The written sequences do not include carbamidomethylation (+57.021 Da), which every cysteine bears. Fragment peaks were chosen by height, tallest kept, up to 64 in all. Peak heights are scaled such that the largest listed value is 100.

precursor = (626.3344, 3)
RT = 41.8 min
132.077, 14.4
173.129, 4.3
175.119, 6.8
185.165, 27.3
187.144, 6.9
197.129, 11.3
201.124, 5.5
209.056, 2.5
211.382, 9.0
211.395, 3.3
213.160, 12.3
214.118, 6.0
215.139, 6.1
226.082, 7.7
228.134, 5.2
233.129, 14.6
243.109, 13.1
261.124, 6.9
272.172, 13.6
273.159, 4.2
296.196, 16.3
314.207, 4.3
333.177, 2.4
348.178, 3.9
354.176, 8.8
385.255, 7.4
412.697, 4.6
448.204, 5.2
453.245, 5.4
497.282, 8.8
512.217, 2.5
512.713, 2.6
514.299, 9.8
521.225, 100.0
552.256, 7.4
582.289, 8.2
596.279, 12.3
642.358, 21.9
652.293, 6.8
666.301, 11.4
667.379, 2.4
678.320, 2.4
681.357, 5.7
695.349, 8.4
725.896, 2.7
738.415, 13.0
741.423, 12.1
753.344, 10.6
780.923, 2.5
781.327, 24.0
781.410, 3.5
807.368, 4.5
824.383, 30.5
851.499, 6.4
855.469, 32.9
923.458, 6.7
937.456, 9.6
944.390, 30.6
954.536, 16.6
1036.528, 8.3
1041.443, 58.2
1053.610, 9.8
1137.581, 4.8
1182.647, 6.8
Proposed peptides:
* NQPAGQVEVVNVQELPR [very strong]
Monoisotopic mass: 1875.9803 Da
Precursor error: +0.6 ppm
Share of listed intensity explained: 33%
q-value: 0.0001
Organism: Synechocystis sp.
Neutral mass: 1875.981 Da
Residues the ladder does not order: N1-Q2, P3-Q6
Fragment matches: 175.119 = y1; 226.082 = b2-NH3; 243.109 = b2; 272.172 = y2; 354.176 = internal-QPAG; 385.255 = y3; 453.245 = internal-PAGQV; 514.299 = y4; 582.289 = internal-PAGQVE; 596.279 = b6; 642.358 = y5; 678.320 = b7-NH3; 695.349 = b7; 741.423 = y6; 807.368 = b8-NH3; 824.383 = b8; 855.469 = y7; 923.458 = b9; 954.536 = y8; 1053.610 = y9; 1182.647 = y10

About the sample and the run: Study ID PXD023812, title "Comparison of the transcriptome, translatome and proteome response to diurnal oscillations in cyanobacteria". organism=Synechocystis sp. PCC 6803 substr. GT-I. The sample: strain: PCC 6803 substrain GT-I; material: cells; medium: BG-11; setting: turbidostat photobioreactor, artificial day-night light regime, 7% CO2. Protease: trypsin. Fragmentation by HCD; spectra measured on Q Exactive HF.